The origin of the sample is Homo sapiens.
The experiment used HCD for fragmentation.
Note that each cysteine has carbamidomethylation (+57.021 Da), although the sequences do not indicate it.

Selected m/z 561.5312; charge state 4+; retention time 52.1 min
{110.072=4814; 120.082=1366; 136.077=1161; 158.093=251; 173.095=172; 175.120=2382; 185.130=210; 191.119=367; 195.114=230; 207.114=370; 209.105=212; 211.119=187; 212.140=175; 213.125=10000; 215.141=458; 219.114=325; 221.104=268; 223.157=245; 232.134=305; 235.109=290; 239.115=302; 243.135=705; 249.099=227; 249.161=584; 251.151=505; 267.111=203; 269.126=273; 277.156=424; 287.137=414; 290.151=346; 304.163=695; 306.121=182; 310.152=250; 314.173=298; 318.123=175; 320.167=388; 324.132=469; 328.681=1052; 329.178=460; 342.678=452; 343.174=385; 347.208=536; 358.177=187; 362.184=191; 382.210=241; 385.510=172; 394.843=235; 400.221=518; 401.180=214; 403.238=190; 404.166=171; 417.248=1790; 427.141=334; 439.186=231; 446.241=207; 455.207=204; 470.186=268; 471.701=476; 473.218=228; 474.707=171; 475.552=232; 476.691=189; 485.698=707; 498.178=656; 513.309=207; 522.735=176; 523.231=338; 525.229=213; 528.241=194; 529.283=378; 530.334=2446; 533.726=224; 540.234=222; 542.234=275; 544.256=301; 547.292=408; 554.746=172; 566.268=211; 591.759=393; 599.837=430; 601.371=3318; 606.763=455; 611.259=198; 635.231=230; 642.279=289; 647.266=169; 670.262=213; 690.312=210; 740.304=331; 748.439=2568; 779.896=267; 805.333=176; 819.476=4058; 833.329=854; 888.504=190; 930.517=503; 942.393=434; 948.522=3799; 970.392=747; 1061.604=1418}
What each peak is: 175.120: y1 +R, 304.163: y2 +E, 417.248: y3 +L, 530.334: y4 +L, 601.371: y5 +A, 748.439: y6 +F, 819.476: y7 +A, 948.522: y8 +E, 1061.604: y9 +L, 599.837: y10 2+ +H, 523.231: b9 2+, 591.759: b10 2+ +H, 394.843: b10 3+, 475.552: b12 3+ +LE, 158.093: y1-NH3, 287.137: y2-NH3, 513.309: y4-NH3, 930.517: y8-H2O, 173.095: internal AT, 185.130: internal AL, 191.119: internal AF-CO, 207.114: internal YA-CO, 209.105: internal HA, 211.119: internal TH-CO, 215.141: internal LE-CO, 219.114: internal AF, 221.104: internal TH-H2O, 223.157: internal HL-CO, 235.109: internal YA, 239.115: internal TH, 243.135: internal LE, 249.099: internal EH-H2O, 251.151: internal HL, 267.111: internal EH, 290.151: internal AFA, 306.121: internal GEH-H2O, 310.152: internal ATH, 314.173: internal LEA, 324.132: internal GEH, 403.238: internal AFAL, 470.186: internal THAC, 473.218: internal YATH, 110.072: imm H, 120.082: imm F, 136.077: imm Y
Best candidate: [+42.0106]-LYATHACGEHLEAFALLER, 0.99
Modified residues: acetylation on the N-terminus
Elemental formula: C100H151N27O30S
Theoretical neutral mass: 2242.0841 Da
Organism: Homo sapiens
Precursor neutral mass: 2242.096 Da
Order taken from the database: L1-E9